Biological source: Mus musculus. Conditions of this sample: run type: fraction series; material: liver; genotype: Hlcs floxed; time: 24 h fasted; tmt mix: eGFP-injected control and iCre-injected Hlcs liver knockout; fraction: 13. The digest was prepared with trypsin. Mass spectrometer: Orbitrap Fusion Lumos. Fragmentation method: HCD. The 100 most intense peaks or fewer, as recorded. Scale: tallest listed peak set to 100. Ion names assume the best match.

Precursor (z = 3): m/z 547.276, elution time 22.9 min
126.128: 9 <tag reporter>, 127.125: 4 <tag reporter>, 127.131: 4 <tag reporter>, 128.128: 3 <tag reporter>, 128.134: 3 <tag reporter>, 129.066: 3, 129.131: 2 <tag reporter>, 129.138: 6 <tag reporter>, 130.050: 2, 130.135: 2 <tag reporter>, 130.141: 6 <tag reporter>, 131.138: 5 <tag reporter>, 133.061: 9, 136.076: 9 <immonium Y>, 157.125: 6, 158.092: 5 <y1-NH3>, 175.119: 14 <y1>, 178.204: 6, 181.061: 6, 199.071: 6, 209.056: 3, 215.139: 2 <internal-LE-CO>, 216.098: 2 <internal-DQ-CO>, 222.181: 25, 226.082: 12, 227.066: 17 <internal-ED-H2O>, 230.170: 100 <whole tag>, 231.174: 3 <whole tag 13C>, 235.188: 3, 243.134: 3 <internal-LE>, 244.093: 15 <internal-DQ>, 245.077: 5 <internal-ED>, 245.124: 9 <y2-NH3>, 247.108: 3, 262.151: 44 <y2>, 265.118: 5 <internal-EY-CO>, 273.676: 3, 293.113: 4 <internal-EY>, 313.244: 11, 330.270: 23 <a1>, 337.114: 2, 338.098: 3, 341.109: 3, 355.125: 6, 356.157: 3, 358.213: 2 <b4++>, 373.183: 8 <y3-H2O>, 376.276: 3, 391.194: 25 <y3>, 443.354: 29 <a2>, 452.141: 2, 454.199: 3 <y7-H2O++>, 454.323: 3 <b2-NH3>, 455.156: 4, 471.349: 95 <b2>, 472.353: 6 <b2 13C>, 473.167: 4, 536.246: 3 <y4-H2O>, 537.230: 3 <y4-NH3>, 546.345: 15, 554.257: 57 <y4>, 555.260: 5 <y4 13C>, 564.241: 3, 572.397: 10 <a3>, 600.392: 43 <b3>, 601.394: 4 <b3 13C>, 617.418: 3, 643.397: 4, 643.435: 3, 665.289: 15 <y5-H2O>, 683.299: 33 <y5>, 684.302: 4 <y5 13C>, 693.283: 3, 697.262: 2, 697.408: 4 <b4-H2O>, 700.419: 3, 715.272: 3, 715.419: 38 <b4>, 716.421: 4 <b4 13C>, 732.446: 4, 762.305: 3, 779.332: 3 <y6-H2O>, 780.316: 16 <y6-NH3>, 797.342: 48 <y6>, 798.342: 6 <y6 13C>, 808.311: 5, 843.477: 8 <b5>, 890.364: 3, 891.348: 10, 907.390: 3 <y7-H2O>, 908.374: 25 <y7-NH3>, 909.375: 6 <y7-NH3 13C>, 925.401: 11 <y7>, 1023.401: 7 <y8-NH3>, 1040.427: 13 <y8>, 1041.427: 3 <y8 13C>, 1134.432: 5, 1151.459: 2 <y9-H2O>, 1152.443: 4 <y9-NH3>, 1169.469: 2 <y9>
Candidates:
1) K[+229.1629]LEDQNEYESR (confidence 70%)
2) [+229.1629]-KLEDQNEYESR (confidence 25%)
The doubt is over which residue is modified.
From protein: Oxysterol-binding protein-related protein 9 (Osbpl9, A2A8Z1) | Organism: Mus musculus